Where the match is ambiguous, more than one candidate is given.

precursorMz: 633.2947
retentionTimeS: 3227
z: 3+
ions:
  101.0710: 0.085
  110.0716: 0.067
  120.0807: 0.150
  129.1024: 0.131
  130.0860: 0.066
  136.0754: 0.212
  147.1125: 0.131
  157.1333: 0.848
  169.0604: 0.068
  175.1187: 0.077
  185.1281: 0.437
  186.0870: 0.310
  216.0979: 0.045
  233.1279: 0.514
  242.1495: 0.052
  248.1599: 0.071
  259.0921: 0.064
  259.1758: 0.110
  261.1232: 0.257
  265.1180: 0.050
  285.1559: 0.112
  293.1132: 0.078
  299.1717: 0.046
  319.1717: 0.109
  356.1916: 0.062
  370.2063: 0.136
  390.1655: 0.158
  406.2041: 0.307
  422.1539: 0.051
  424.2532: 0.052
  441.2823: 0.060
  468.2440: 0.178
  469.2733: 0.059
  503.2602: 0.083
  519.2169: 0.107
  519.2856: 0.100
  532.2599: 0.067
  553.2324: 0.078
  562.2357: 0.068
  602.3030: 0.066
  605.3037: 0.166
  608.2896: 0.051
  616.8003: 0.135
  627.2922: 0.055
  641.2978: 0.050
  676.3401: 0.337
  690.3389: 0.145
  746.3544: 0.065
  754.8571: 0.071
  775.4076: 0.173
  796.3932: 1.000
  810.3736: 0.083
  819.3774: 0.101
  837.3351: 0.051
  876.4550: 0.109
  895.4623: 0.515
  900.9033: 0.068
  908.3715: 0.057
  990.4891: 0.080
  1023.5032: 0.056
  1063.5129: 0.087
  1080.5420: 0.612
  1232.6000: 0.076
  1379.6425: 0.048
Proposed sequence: PYEEFGGGANTVAHGYTK (confident, 99%)
Theoretical neutral mass: 1896.8642 Da; Precursor error: -1.0 ppm; Cleavages seen: 14 of 17; Taxon: Marchantia polymorpha; Measured neutral mass: 1896.862 Da; Order not shown by the fragments: G15-Y16
Assigned peaks: y(1) +K 147.11, y(2) +T 248.16, y(4) +GY 468.24, y(5) +H 605.30, y(6) +A 676.34, y(7) +V 775.41, y(8) +T 876.46, y(9) +N 990.49, y(13) 1232.60, y(13) 2+ 616.80, y(14) 2+ +F 690.34, y(15) 2+ +E 754.86, y(16) 2+ +E 819.38, y(17) 2+ +Y 900.90, b(2) +PY 261.12, b(3) +E 390.17, b(8) 837.34, b(9) +A 908.37, y(1)-H2O 129.10, y(1)-NH3 130.09, y(13)-NH3 2+ 608.29, y(15)-NH3 2+ 746.35, y(16)-H2O 2+ 810.37, a(2) 233.13, prec-H2O 3+ 627.29, internal GGA 186.09, internal YEE 422.15, imm. H 110.07, imm. F 120.08, imm. Y 136.08

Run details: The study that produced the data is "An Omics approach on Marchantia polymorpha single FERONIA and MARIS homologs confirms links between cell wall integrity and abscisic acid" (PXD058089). Sample species: Marchantia polymorpha. The sample was digested using trypsin. The peptide ions were fragmented by HCD; the mass spectrometer was Q Exactive Plus.